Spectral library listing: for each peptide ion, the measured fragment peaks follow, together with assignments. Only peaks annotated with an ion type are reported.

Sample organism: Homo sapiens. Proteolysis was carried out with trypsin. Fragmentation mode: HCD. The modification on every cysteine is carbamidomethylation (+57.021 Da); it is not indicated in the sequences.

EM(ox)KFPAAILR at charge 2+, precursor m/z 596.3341
120.08=6 (imm(F))
175.12=13 (y1+)
213.09=3 (b2-CH4SO+)
240.13=3 (PAA internal)
259.08=5 (b2-H2O+)
277.09=2 (b2+)
288.20=3 (y2+)
353.22=3 (PAAI internal)
387.17=3 (b3-H2O+)
472.33=3 (y4+)
488.25=6 (b4-CH4SO+)
534.24=7 (b4-H2O+)
543.36=4 (y5+)
623.39=3 (y6-NH3+)
640.42=100 (y6+)
787.49=27 (y7+)
915.58=11 (y8+)
Conf.: secure, 99%

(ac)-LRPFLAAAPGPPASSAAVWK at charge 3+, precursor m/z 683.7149
120.08=4 (imm(F))
127.09=6 (PG-CO internal)
147.11=7 (y1+)
155.08=20 (PG internal)
159.09=5 (imm(W))
226.12=4 (APG internal)
252.13=6 (PGP internal)
333.19=14 (y2+)
335.21=3 (b5++)
370.73=12 (b6++)
406.24=9 (b7++)
420.22=3 (PGPPA internal)
458.75=11 (y9++)
485.23=3 (PASSAA internal)
507.27=97 (y10++)
509.79=6 (b10-H2O++)
556.32=5 (b4+)
584.31=51 (y12++)
619.83=3 (y13++)
661.36=3 (y6+)
669.41=15 (b5+)
740.44=36 (b6+)
748.40=8 (y7+)
783.49=8 (a7+)
811.48=50 (b7+)
819.43=6 (y8+)
854.52=47 (a8+)
882.52=100 (b8+)
916.49=41 (y9+)
1013.54=22 (y10+)
1036.59=31 (b10+)
1070.57=17 (y11+)
1167.61=29 (y12+)
Conf.: secure, 99%

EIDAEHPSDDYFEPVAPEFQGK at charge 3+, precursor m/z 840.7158
102.06=17 (a1+)
110.07=13 (imm(H))
120.08=100 (imm(F))
129.10=20 (y1-H2O+)
130.09=8 (y1-NH3+)
136.08=59 (imm(Y))
147.11=15 (y1+)
169.13=55 (PV-CO internal)
197.13=45 (PV internal)
199.11=7 (EP-CO internal)
204.14=9 (y2+)
215.14=22 (a2+)
227.10=14 (EP internal)
243.13=9 (b2+)
268.17=27 (PVA internal)
277.12=16 (FE internal)
332.19=7 (y3+)
353.18=12 (y6++)
374.17=8 (FEP internal)
479.26=14 (y4+)
486.76=48 (y9++)
502.23=8 (PEFQ internal)
695.30=10 (b6+)
705.36=89 (y6+)
776.40=57 (y7+)
875.46=14 (y8+)
972.52=62 (y9+)
1091.42=8 (b10-H2O+)
1101.58=10 (y10+)
1109.43=9 (b10+)
1254.49=6 (b11-H2O+)
1272.49=16 (b11+)
1419.58=7 (b12+)
1548.62=9 (b13+)
Conf.: secure, 99%

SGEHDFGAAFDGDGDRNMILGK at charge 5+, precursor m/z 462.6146
104.05=6 (imm(M))
110.07=5 (imm(H))
120.08=100 (imm(F))
127.05=4 (b2-H2O+)
129.10=19 (y1-H2O+)
130.09=9 (y1-NH3+)
145.06=4 (b2+)
147.11=13 (y1+)
186.12=7 (y2-H2O+)
204.13=32 (y2+)
263.10=7 (DF internal)
317.22=24 (y3+)
392.16=5 (b8-H2O++)
401.17=5 (b8++)
427.68=3 (b9-H2O++)
430.30=3 (y4+)
443.20=3 (GDRN internal)
502.27=19 (y9++)
526.19=5 (b5+)
559.79=4 (y10++)
588.30=13 (y11++)
636.81=4 (y12-H2O++)
645.81=7 (y12++)
673.26=3 (b6+)
712.27=4 (b7-H2O+)
730.28=8 (b7+)
801.32=22 (b8+)
866.35=3 (b17-NH3++)
872.35=17 (b9+)
Conf.: secure, 99%